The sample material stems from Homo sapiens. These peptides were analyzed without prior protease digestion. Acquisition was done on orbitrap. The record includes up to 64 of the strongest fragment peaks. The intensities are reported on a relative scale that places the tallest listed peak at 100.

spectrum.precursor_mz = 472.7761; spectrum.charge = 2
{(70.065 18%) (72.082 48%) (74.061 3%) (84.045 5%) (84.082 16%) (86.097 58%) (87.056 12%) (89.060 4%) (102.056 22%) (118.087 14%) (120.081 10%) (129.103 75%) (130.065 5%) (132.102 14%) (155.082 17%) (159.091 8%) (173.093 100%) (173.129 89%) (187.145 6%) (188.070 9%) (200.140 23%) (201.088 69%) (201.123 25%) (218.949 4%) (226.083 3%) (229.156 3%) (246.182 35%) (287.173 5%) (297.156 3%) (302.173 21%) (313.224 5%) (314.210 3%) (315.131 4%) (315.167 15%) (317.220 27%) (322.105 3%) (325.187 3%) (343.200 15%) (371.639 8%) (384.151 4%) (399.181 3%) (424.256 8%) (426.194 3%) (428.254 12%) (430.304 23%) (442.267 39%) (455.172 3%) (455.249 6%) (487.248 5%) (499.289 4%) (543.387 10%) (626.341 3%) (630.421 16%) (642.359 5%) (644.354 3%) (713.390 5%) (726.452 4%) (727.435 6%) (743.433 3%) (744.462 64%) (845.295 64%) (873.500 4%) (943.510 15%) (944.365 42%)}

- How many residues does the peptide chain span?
  The peptide is 9 residues long.

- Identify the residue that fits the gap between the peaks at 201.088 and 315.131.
  The residue mass of asparagine (N) is 114.043, which matches the gap of 114.043.

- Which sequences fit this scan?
  AENSLLAKV
Confidence in the match: very strong, 99%

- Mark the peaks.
  72.082: immonium V, 84.045: immonium E-18, 84.082: immonium K-17, 86.097: immonium L/I, 87.056: immonium N, 102.056: immonium E, 118.087: y1, 173.093: a2, 173.129: internal SL-28, 200.140: internal AK, 201.088: b2, 201.123: internal SL, 229.156: y2-17, 246.182: y2, 297.156: internal NSL-18, 313.224: internal LAK, 314.210: internal SLL, 315.131: b3, 315.167: internal NSL, 317.220: y3, 384.151: b4-18, 428.254: y8-18^2+, 430.304: y4, 543.387: y5, 630.421: y6, 726.452: y7-18, 727.435: y7-17, 744.462: y7, 873.500: y8

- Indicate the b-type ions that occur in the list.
  b2 and b3.